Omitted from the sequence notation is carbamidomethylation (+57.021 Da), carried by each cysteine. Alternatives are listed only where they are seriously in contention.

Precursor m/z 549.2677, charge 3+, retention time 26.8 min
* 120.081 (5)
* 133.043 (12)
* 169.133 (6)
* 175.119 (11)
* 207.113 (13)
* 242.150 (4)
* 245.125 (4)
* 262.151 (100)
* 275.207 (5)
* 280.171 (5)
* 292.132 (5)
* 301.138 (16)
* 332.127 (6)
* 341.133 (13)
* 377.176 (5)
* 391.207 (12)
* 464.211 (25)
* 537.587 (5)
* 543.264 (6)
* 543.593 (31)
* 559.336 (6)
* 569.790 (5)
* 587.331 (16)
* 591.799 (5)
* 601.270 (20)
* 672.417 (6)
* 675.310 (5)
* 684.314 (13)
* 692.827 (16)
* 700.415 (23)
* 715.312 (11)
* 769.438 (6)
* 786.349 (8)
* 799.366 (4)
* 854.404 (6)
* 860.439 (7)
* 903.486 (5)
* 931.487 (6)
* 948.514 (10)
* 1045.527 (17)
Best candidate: SFRPVLCANHSDSR (99%)
PTMs: only the fixed ones
Elemental formula: C68H108N24O22S
Monoisotopic mass: 1644.7791 Da
Error: +1.3 ppm
Organism: Bos taurus
Measured neutral mass: 1644.781 Da
Fragment assignments: F immonium (120.081), C(cam) immonium (133.043), y1+ (175.119), a2+ (207.113), y2-NH3+ (245.125), y2+ (262.151), y5-H2O++ (292.132), y5++ (301.138), y3+ (377.176), b3+ (391.207), y4+ (464.211), precursor-H2O+++ (543.264), precursor-NH3+++ (543.593), a5+ (559.336), b5+ (587.331), b10++ (591.799), y5+ (601.270), a6+ (672.417), b12-NH3++ (684.314), b12++ (692.827), b6+ (700.415), y6+ (715.312), y7+ (786.349), b7+ (860.439), a8+ (903.486), b8+ (931.487), b9+ (1045.527)

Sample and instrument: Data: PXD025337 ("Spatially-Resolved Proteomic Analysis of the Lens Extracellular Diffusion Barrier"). The sample under study is from Bos taurus. Recorded for this sample: material: lens cortex (laser capture microdissected). The digest was prepared with trypsin. Mass spectrometer Q Exactive Plus, fragmentation HCD.